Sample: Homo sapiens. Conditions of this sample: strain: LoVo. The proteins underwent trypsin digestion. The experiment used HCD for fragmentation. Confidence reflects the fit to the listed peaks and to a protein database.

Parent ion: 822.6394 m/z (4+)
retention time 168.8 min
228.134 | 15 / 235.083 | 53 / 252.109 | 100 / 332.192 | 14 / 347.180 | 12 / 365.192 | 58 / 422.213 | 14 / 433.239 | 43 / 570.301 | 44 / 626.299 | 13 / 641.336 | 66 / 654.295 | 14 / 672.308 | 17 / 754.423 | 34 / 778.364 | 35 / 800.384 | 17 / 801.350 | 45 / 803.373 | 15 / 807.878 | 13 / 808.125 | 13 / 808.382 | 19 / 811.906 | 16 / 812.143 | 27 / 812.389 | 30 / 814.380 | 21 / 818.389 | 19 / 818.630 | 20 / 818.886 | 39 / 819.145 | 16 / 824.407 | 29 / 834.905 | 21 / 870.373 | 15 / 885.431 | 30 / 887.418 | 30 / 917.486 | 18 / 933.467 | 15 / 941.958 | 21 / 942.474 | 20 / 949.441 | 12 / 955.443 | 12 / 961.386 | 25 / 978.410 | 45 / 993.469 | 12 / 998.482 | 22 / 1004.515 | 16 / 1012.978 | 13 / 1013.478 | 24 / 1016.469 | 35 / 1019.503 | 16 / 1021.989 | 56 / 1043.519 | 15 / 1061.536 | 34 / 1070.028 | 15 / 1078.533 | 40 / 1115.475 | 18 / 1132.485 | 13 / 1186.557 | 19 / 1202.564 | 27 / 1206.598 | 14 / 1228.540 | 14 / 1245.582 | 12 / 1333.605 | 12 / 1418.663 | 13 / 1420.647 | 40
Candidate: NHLGSYEC[Carbamidomethyl]K[Carbamyl]LC[Carbamidomethyl]LTLHNNEGSYLAHTQGK (99%)
Mods: carbamidomethylation on C8, carbamylation on K9 and carbamidomethylation on C11
Molecular formula: C139H215N43O46S2
Theoretical neutral mass: 3286.5248 Da
Mass error: +1.1 ppm
Protein match: Splicing factor 3A subunit 2 (SF3A2, Q15428)
Position in protein: 49-76
Taxon: Homo sapiens
Annotated peaks:
b2-NH3 235.083
b2 252.109
y3 332.192
b3-H2O 347.180
b3 365.192
b4 422.213
y4 433.239
y5 570.301
y6 641.336
b6-H2O 654.295
b6 672.308
y7 754.423
y14++ 778.364
b7 801.350
precursor-NH3++++ 818.389
y15++ 834.905
y16++ 885.431
y8 917.486
y17-NH3++ 933.467
b8 961.386
y9 1004.515
y18-H2O++ 1012.978
y18-NH3++ 1013.478
y18++ 1021.989
y10-H2O 1043.519
y10 1061.536
y19-NH3++ 1070.028
y19++ 1078.533
b9 1132.485
b10-NH3 1228.540
b10 1245.582
y13 1418.663